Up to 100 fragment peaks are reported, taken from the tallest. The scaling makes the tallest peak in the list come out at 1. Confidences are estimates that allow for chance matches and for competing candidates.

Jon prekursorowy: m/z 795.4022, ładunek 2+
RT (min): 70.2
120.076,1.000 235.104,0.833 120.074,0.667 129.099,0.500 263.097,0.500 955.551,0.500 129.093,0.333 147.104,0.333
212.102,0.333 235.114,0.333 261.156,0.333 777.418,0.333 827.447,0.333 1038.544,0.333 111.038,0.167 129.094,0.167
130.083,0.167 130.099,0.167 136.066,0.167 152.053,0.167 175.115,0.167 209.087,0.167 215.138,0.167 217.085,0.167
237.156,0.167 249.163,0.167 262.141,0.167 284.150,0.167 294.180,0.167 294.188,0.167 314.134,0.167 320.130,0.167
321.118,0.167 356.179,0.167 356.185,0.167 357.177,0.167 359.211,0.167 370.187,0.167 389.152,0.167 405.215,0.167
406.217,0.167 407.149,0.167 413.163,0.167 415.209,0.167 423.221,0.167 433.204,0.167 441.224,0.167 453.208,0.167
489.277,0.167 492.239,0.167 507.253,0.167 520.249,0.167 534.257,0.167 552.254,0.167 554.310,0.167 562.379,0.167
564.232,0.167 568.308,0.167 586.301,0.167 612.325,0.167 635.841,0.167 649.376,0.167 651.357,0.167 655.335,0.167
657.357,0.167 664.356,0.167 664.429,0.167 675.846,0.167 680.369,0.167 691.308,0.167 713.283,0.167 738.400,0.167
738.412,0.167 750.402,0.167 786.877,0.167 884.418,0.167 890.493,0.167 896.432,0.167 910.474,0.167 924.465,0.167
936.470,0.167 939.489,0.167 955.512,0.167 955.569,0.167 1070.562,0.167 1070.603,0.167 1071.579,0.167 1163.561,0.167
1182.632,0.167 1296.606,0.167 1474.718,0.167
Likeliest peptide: DFGSLDKFKEEFK - 0.99
Modifications: none; Formula: C74H108N16O23; Precursor error: +7.9 ppm; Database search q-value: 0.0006
Peak labels: 235.104 [a2], 294.180 [y2], 320.130 [b3], 389.152 [b4-H2O], 405.215 [y3-H2O], 407.149 [b4], 423.221 [y3], 520.249 [b5], 534.257 [y4-H2O], 635.841 [y10++], 655.335 [y11-H2O++], 664.356 [y11++], 680.369 [y5], 786.877 [prec-NH3++], 827.447 [y6], 955.512 [y7], 1038.544 [b9], 1070.562 [y8], 1296.606 [b11]

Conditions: Material from Chlamydomonas reinhardtii was analysed. Enzyme used for proteolysis: trypsin. The instrument in this experiment was TripleTOF 5600.